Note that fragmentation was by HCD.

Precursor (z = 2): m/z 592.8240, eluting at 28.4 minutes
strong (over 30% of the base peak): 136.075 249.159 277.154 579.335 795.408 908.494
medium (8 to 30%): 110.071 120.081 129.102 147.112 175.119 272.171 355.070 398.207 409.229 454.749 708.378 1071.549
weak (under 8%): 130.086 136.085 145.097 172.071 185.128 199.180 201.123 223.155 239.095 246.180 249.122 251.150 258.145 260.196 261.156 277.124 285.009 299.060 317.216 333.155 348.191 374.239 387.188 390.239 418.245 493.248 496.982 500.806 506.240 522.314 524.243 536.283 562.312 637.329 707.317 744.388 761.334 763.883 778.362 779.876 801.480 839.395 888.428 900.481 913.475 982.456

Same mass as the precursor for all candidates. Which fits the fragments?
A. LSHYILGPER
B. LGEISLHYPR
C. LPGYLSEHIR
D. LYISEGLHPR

(D)
How many b and y ions match? 4 for A, 5 for B, 3 for C and 15 for D.

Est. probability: 99%
Matched peaks:
m/z 110.071: H immonium
m/z 136.075: Y immonium
m/z 175.119: y(1)
m/z 201.123: IS internal
m/z 223.155: LH-CO internal
m/z 249.159: a(2)
m/z 251.150: LH internal
m/z 272.171: y(2)
m/z 277.154: b(2)
m/z 387.188: ISEG internal
m/z 390.239: b(3)
m/z 398.207: y(7)^2
m/z 409.229: y(3)
m/z 454.749: y(8)^2
m/z 522.314: y(4)
m/z 536.283: y(9)^2
m/z 562.312: y(5)-NH3
m/z 579.335: y(5)
m/z 708.378: y(6)
m/z 795.408: y(7)
m/z 908.494: y(8)
m/z 913.475: b(8)
m/z 1071.549: y(9)